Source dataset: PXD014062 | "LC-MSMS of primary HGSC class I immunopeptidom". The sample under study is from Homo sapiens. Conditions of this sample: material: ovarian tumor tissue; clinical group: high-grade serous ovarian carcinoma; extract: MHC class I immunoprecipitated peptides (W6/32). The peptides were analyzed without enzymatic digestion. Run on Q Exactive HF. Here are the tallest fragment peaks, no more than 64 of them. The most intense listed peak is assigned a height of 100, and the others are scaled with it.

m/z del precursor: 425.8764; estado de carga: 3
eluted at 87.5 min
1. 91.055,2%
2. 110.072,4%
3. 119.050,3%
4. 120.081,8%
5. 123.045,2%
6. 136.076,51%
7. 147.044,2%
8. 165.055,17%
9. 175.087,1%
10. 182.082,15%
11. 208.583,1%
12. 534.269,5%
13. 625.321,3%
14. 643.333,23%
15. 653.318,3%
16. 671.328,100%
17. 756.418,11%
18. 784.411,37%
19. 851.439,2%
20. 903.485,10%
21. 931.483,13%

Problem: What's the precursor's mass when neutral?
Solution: Neutral mass = 3 × (m/z − 1.00728) = 1274.607 Da.

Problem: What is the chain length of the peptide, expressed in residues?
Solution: A total of 9 residues.

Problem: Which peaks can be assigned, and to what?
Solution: y1 at 182.08, b4 at 534.27, b5 at 671.33, b6 at 784.41, b7 at 931.48, b5-H2O at 653.32, a5 at 643.33, a6 at 756.42, a7 at 903.49, imm H at 110.07, imm F at 120.08, imm Y at 136.08

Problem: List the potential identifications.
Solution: ERTFHIFYY
Match confidence: firm, 99%
Lower-ranked matches: none in contention